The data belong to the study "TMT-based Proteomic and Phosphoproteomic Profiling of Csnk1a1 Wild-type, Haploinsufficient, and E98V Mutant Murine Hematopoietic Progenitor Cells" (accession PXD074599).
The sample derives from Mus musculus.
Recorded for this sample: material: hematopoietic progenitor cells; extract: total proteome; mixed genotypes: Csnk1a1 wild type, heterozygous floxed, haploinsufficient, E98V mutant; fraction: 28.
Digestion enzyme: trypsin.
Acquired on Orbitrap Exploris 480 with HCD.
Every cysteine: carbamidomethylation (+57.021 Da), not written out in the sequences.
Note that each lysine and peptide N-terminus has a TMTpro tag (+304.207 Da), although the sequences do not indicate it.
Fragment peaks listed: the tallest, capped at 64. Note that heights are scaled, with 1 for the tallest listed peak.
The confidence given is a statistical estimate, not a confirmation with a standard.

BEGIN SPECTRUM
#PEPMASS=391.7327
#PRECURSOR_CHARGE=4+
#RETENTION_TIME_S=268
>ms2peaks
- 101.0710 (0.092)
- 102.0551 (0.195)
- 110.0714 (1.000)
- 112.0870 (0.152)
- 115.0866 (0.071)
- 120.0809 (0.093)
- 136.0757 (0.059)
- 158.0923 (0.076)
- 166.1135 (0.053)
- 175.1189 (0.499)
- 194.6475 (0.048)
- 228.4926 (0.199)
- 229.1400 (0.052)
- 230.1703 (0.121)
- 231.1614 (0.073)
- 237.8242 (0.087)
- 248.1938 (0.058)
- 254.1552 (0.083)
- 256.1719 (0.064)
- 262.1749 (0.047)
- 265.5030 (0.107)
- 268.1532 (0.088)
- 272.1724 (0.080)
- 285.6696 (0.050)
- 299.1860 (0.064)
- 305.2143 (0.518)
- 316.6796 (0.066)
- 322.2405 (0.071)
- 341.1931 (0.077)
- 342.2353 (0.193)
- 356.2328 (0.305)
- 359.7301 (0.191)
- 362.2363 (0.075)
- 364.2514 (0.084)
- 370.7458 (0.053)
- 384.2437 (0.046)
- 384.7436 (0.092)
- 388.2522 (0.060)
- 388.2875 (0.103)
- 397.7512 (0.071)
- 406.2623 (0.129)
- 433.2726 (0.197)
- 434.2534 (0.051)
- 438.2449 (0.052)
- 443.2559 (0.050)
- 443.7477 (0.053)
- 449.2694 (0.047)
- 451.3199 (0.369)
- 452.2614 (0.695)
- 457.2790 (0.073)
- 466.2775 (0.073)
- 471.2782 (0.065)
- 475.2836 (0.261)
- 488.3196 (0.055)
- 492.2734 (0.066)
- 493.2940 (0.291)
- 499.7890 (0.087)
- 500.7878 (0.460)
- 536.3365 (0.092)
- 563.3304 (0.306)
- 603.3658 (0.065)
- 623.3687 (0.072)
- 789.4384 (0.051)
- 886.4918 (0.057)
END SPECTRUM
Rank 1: TSAPPSRPPPPR
Confidence: strong
Molecular formula: C63[13C]7H115N19[15N]2O19
Monoisotopic mass: 1562.8854 Da
Precursor error: +10.4 ppm
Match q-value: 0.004
Source protein: Bridging integrator 2 (Bin2, D3Z6Q9)
Protein positions: 407-418
Organism: Mus musculus
Identified fragments: 112.0870 is imm. R-NH3, 158.0923 is y(1)-NH3, 175.1189 is y(1), 272.1724 is y(2), 305.2143 is tag ion, 341.1931 is int. PSR, 406.2623 is b(1), 438.2449 is int. PPSR, 443.2559 is y(8)-H2O^2+, 443.7477 is y(8)-NH3^2+, 452.2614 is y(8)^2+, 466.2775 is y(4), 475.2836 is b(2)-H2O, 492.2734 is y(9)-NH3^2+, 493.2940 is b(2), 500.7878 is y(9)^2+, 536.3365 is a(3), 563.3304 is y(5), 789.4384 is y(7)-NH3, 886.4918 is y(8)-NH3